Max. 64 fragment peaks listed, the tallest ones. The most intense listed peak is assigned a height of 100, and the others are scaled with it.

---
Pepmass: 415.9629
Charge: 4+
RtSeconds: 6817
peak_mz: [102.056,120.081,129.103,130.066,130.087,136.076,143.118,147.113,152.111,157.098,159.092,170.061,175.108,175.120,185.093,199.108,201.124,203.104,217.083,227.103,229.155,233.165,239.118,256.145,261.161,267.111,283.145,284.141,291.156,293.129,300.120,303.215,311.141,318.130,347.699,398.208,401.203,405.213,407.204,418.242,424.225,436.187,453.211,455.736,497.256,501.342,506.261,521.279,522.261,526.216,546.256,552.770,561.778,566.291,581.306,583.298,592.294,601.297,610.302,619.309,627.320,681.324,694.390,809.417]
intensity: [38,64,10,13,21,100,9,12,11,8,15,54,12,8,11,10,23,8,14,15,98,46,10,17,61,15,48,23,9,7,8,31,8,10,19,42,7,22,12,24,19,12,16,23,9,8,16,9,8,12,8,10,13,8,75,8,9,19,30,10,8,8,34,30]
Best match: IFYPETTDIYDRK
Confidence: 99%
Theoretical neutral mass: 1659.8144 Da
Backbone bonds with an ion: 11 of 12
Species: Homo sapiens
Observed mass: 1659.822 Da
Marked peaks: Imm-E at 102.056 | Imm-F at 120.081 | y1-H2O at 129.103 | y1-NH3 at 130.087 | Imm-Y at 136.076 | y1 at 147.113 | y2 2+ at 152.111 | internal TT-CO at 175.108 | internal TT-H2O at 185.093 | internal PE-CO at 199.108 | internal TT at 203.104 | internal TD at 217.083 | internal PE at 227.103 | a2 at 233.165 | b2 at 261.161 | internal FY-CO at 283.145 | y4 2+ at 291.156 | internal TTD-H2O at 300.120 | y2 at 303.215 | internal FY at 311.141 | internal TTD at 318.130 | y5 2+ at 347.699 | y6 2+ at 405.213 | y3 at 418.242 | b3 at 424.225 | y7 2+ at 455.736 | y8-H2O 2+ at 497.256 | y8 2+ at 506.261 | b4 at 521.279 | y9-H2O 2+ at 561.778 | y4 at 581.306 | y10-H2O 2+ at 610.302 | y10 2+ at 619.309 | y5 at 694.390 | y6 at 809.417

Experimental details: Origin (species): Homo sapiens. Recorded for this sample: material: colorectal tissue, microdissected cells (FFPE); clinical group: adenoma. The enzyme used for digestion was trypsin. Fragmentation | HCD.